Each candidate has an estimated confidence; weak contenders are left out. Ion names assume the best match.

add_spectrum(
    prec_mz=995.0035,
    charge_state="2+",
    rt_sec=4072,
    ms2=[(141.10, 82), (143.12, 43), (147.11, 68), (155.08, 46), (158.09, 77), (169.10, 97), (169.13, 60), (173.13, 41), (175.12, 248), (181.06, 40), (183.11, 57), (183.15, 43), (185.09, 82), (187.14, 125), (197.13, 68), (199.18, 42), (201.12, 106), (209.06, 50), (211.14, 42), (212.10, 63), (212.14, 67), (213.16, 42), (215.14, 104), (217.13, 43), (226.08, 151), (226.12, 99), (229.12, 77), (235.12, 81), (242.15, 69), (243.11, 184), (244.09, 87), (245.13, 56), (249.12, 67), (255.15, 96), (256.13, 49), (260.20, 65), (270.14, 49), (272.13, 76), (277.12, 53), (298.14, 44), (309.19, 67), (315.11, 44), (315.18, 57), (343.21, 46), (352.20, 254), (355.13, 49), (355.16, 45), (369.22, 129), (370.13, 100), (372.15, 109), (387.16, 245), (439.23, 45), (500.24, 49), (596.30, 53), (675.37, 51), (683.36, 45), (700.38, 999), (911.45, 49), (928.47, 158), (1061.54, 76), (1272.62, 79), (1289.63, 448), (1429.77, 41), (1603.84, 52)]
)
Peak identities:
* 175.12 = y1
* 369.22 = y3
* 700.38 = y6
* 1061.54 = y9
* 272.13 = b2
* 387.16 = b3
* 500.24 = b4
* 928.47 = b8
* 1289.63 = b11
* 158.09 = y1-NH3
* 255.15 = y2-NH3
* 352.20 = y3-NH3
* 439.23 = y4-NH3
* 370.13 = b3-NH3
* 596.30 = b5-NH3
* 911.45 = b8-NH3
* 1272.62 = b11-NH3
* 173.13 = internal LS-CO
* 183.11 = internal LS-H2O
* 185.09 = internal SP
* 201.12 = internal LS
* 217.13 = internal PF-CO
* 229.12 = internal DL
* 245.13 = internal PF
Likeliest peptide: RDDLLLSDVFDPFSPPR
Chance of being right: 0.90
PTMs: none; Elemental formula: C90H137N23O28; Theoretical neutral mass: 1988.0003 Da; Mass error: -4.0 ppm; Neutral mass: 1987.992 Da; Order taken from the database: R1-D2, L5-D8, V9-D11, P12-S14

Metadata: Proteolytic enzyme: trypsin. Ions fragmented via HCD.